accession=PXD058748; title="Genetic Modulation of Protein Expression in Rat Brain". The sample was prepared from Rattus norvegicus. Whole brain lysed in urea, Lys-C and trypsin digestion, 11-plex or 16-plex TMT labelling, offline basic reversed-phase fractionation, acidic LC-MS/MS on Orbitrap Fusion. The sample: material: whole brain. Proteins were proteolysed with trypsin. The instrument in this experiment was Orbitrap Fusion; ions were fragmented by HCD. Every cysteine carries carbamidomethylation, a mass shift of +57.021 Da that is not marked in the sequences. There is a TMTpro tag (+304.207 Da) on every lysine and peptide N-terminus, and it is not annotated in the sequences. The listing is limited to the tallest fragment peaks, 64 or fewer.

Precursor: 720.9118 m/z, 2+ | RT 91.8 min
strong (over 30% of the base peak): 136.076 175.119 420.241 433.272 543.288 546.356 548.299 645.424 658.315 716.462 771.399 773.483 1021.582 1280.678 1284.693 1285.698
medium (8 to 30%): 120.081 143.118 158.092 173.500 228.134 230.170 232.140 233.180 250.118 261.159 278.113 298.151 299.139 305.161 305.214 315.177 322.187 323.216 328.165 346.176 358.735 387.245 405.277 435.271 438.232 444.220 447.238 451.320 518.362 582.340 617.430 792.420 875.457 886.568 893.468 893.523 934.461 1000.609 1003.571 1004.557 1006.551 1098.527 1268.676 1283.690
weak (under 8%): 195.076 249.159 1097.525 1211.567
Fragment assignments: 175.119: y1 +R, 322.187: y2 +F, 435.271: y3 +L, 893.523: y7, 1021.582: y8 +Q, 420.241: b1 +D, 548.299: b2 +Q, 792.420: b4 +PF, 893.468: b5 +T, 1006.551: b6 +I, 158.092: y1-17, 305.161: y2-17, 1003.571: y8-18, 1004.557: y8-17, 875.457: b5-18, 328.165: internal PFT-18, 346.176: internal PFT, 120.081: Imm-F, 305.214: intact tag
Best match: DQPFTILFR - 0.99
Modifications: only the fixed ones; Formula: C62[13C]7H106N14[15N]2O17; Calculated monoisotopic mass: 1439.8097 Da; Error: -0.5 ppm; Bonds covered: 7 of 8; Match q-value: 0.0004; From protein: Fibulin-5 (Fbln5, Q9WVH8); Observed mass: 1439.809 Da